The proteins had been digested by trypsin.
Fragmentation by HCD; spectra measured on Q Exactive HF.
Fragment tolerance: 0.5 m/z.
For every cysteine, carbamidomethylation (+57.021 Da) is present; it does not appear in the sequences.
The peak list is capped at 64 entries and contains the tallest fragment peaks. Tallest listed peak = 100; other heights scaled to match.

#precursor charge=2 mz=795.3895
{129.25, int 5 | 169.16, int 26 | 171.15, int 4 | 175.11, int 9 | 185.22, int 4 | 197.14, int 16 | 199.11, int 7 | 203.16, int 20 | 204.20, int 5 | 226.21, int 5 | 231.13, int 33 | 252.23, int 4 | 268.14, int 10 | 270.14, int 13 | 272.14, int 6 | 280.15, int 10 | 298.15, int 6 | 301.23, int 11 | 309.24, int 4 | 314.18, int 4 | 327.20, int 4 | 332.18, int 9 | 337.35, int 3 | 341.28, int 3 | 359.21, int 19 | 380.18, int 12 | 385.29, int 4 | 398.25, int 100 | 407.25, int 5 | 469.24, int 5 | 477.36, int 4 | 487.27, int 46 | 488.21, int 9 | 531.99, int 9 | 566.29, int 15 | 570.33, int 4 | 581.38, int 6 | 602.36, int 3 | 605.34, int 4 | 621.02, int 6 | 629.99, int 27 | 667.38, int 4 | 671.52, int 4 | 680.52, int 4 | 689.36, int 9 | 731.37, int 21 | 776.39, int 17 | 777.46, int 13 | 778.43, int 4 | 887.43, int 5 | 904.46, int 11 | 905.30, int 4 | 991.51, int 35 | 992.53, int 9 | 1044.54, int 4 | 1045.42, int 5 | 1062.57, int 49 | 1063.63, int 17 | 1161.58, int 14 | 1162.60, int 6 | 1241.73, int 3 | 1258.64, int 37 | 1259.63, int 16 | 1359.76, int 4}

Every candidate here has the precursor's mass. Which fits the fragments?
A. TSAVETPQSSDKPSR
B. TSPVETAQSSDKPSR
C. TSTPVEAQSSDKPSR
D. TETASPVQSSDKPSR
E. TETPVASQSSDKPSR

Result: E, TETPVASQSSDKPSR.

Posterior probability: 0.99
Matched peaks:
175.11  y1 +R
359.21  y3 +PS
487.27  y4 +K
602.36  y5 +D
689.36  y6 +S
776.39  y7 +S
904.46  y8 +Q
991.51  y9 +S
1062.57  y10 +A
531.99  y10^2
1161.58  y11 +V
1258.64  y12 +P
629.99  y12^2
1359.76  y13 +T
680.52  y13^2
231.13  b2 +TE
332.18  b3 +T
341.28  y3-H2O
469.24  y4-H2O
887.43  y8-NH3
1044.54  y10-H2O
1045.42  y10-NH3
1241.73  y12-NH3
314.18  b3-H2O
203.16  a2
488.21  y4 13C
905.30  y8 13C
992.53  y9 13C
1063.63  y10 13C
1162.60  y11 13C
1259.63  y12 13C